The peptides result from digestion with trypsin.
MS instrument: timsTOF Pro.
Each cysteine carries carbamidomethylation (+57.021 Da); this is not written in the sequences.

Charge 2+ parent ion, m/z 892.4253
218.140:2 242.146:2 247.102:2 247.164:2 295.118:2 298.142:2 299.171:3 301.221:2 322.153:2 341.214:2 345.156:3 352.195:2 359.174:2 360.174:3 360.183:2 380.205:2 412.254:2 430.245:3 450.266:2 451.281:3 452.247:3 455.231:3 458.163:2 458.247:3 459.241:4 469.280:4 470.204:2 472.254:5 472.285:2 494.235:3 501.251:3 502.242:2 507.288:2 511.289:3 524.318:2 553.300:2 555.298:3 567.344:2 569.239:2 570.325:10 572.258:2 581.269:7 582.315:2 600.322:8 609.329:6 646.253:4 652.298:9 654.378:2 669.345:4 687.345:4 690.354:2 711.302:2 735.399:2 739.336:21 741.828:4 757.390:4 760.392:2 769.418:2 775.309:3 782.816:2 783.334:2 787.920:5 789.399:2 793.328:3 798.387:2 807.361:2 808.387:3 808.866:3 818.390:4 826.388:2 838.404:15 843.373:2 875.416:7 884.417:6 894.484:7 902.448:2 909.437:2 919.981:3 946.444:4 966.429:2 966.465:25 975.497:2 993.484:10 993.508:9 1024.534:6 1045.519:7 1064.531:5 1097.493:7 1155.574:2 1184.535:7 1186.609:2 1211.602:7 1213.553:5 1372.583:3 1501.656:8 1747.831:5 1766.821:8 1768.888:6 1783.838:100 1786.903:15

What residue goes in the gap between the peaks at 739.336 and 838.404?
The residue matching the gap of 99.068 is valine (V), residue mass 99.068.

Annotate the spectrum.
494.235 (y4); 581.269 (y5 +S); 652.298 (y6 +A); 739.336 (y7 +S); 838.404 (y8 +V); 909.437 (y9 +A); 455.231 (y9++); 966.465 (y10 +G); 1097.493 (y11 +M); 1184.535 (y12 +S); 1372.583 (y14 +GM); 807.361 (y16++ +LQ); 412.254 (b4); 469.280 (b5 +G); 600.322 (b6 +M); 687.345 (b7 +S); 818.390 (b8 +M); 875.416 (b9 +G); 946.444 (b10 +A); 1045.519 (b11 +V); 741.828 (y15-H2O++); 452.247 (b5-NH3); 582.315 (b6-H2O); 669.345 (b7-H2O); 1783.838 (prec); 299.171 (LQG internal)

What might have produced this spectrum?
VALQGMSMGAVSASDFGR
Confidence: 0.99
Likely also present: IMNVIGEPIDEQGPIR, 2+, precursor 890.97. Ions: 359.174 (b3); 757.390 (b7); 1024.534 (y9); 1211.602 (b11)